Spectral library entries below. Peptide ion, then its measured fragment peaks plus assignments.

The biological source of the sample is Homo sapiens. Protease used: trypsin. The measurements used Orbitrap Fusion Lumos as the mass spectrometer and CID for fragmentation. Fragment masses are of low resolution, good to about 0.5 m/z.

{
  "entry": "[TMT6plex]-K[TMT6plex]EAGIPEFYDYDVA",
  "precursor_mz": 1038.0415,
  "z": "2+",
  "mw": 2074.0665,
  "masses": [394.18, 465.29, 479.34, 587.39, 592.44, 652.20, 665.96, 716.42, 733.54, 747.53, 787.49, 805.03, 815.33, 844.50, 872.69, 884.35, 886.53, 895.02, 912.34, 930.15, 935.06, 944.11, 956.47, 957.78, 979.59, 984.66, 993.72, 995.59, 1002.61, 1006.22, 1011.40, 1020.50, 1021.60, 1100.57, 1118.72, 1183.70, 1184.71, 1330.84, 1493.86, 1608.83],
  "heights": [1.2, 1.5, 3.2, 1.7, 6.2, 5.6, 8.4, 2.4, 1.5, 7.6, 2.3, 47.3, 1.8, 4.7, 3.2, 1.1, 11.8, 1.3, 1.8, 15.6, 2.7, 100.0, 1.6, 43.5, 4.5, 1.8, 47.9, 4.3, 1.2, 1.9, 1.3, 2.8, 2.7, 1.2, 11.9, 3.7, 1.4, 3.5, 2.5, 1.1],
  "ann": ["", "", "", "", "b7^2", "", "b8^2", "b2", "", "b9^2", "b3", "b10^2", "", "b4", "", "", "b11^2", "", "", "", "b12-H2O^2", "b12^2", "", "b5", "", "", "b13^2", "", "", "", "", "", "", "", "y9", "b7", "b7+i", "b8", "b9", ""]
}
Confidence: 99%

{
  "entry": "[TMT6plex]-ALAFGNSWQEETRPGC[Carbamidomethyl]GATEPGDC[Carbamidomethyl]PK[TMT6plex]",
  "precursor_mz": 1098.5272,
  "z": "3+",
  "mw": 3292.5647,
  "masses": [376.27, 414.29, 473.37, 485.42, 632.31, 633.34, 634.40, 803.53, 860.45, 861.15, 890.65, 902.48, 903.75, 916.76, 981.03, 1046.54, 1069.02, 1076.70, 1080.55, 1081.56, 1182.83, 1197.04, 1203.23, 1323.08, 1331.74, 1333.65, 1405.50, 1406.17, 1411.51, 1441.17, 1462.74, 1463.61, 1497.52, 1533.37, 1560.29, 1561.45, 1569.34, 1570.68, 1574.69, 1575.74],
  "heights": [6.4, 5.2, 6.6, 5.9, 4.4, 26.5, 5.7, 3.3, 4.6, 4.0, 3.3, 18.9, 8.1, 17.2, 4.0, 4.8, 3.2, 3.5, 4.6, 5.7, 3.2, 36.1, 3.0, 10.2, 100.0, 4.7, 11.7, 4.8, 6.4, 12.4, 4.9, 4.4, 8.2, 6.5, 4.4, 6.3, 25.4, 14.8, 4.8, 4.2],
  "ann": ["y1", "b2", "y2", "b3", "b4", "y3", "y3+i", "b6", "b13^2", "", "b7", "y6", "", "y15^2", "y16^2", "", "", "b8", "", "b18^2", "", "b20^2", "", "", "y22^2", "b10", "y23^2", "", "", "", "b11", "b11+i", "y25^2", "", "", "", "", "", "y13", "y13+i"]
}
Confidence: 99%

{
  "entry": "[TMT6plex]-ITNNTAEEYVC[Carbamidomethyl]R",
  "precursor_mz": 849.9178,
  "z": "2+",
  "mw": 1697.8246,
  "masses": [315.32, 318.16, 343.19, 444.36, 551.34, 558.37, 597.26, 672.35, 726.30, 773.47, 800.14, 804.53, 818.01, 819.45, 826.31, 828.05, 832.51, 841.32, 865.47, 866.18, 926.62, 973.67, 1027.63, 1102.79, 1141.68, 1255.59, 1265.58, 1266.71, 1298.16, 1356.64, 1357.86, 1364.69, 1469.68, 1523.71, 1524.69, 1540.75, 1541.72, 1542.72, 1543.72, 1544.75],
  "heights": [15.0, 9.0, 26.2, 11.8, 15.3, 12.1, 50.4, 19.5, 45.7, 21.0, 16.5, 29.7, 38.4, 19.5, 35.6, 65.4, 27.0, 100.0, 10.8, 11.3, 22.0, 53.2, 22.1, 71.4, 21.4, 22.4, 26.5, 8.2, 26.4, 91.6, 23.4, 23.9, 15.6, 8.7, 16.2, 55.1, 35.0, 19.0, 9.9, 13.5],
  "ann": ["a1", "y2-NH3", "b1", "b2", "", "b3", "y4", "b4", "y5", "b5", "", "", "", "", "", "", "", "precursor-H2O^2", "", "", "y7", "b7", "y8", "b8", "y9", "y10", "b9", "b9+i", "", "y11", "", "b10", "", "", "b11", "", "", "", "", ""]
}
Confidence: 99%

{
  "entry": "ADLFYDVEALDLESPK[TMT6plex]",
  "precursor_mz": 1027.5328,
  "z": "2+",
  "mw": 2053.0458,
  "masses": [376.27, 460.21, 473.30, 560.31, 620.44, 671.36, 689.30, 739.41, 740.46, 777.47, 802.46, 806.52, 824.41, 856.28, 899.51, 917.54, 928.33, 953.40, 991.52, 996.57, 1000.66, 1004.76, 1005.65, 1009.66, 1018.39, 1036.53, 1101.78, 1137.62, 1230.92, 1248.54, 1249.58, 1252.54, 1329.72, 1365.66, 1434.57, 1494.69, 1495.64, 1563.73, 1581.74, 1582.84],
  "heights": [5.8, 2.8, 30.2, 13.8, 2.2, 2.6, 6.0, 5.0, 4.1, 4.3, 6.7, 24.3, 2.7, 2.0, 2.2, 11.5, 3.1, 3.4, 6.9, 21.0, 7.1, 3.6, 100.0, 4.8, 4.3, 12.6, 6.4, 9.6, 6.3, 13.9, 2.2, 4.1, 2.1, 5.7, 2.3, 10.9, 2.7, 4.1, 20.2, 5.1],
  "ann": ["y1", "", "y2", "y3", "", "y4-H2O", "y4", "", "", "", "y5", "b7-H2O", "b7", "", "y6-H2O", "y6", "", "b8", "", "", "", "", "", "", "", "", "y8", "b10", "", "", "", "b11", "y10", "b12", "", "b13", "b13+i", "b14-H2O", "b14", "b14+i"]
}
Confidence: 99%

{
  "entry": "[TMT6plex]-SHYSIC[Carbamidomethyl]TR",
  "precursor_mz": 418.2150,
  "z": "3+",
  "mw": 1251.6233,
  "masses": [136.02, 213.70, 248.06, 251.25, 295.10, 309.28, 318.11, 329.22, 340.89, 343.88, 352.96, 379.64, 380.47, 382.78, 383.60, 386.47, 387.55, 392.04, 395.43, 396.43, 397.84, 399.30, 400.56, 401.99, 403.72, 405.80, 409.18, 409.87, 412.43, 436.07, 437.27, 454.38, 455.26, 463.25, 475.39, 549.18, 550.46, 586.27, 636.25, 637.20],
  "heights": [6.1, 9.1, 3.2, 4.7, 3.7, 8.7, 3.2, 3.3, 6.3, 9.3, 16.8, 3.6, 2.7, 5.6, 4.6, 100.0, 3.1, 4.5, 3.1, 5.0, 11.8, 2.9, 26.1, 4.5, 6.0, 3.1, 4.7, 11.2, 50.0, 8.8, 4.9, 24.5, 4.7, 2.8, 3.8, 9.0, 5.3, 6.3, 12.1, 5.9],
  "ann": ["Imm-Y", "", "", "", "", "b3^2", "", "", "", "b4-H2O^2", "b4^2", "", "", "", "", "", "", "", "", "", "", "", "y6^2 or b5-H2O^2", "", "", "", "b5^2", "", "precursor-H2O^3", "y3", "", "b2", "b2+i", "", "", "y4", "", "", "y5", "y5+i"]
}
Confidence: 95%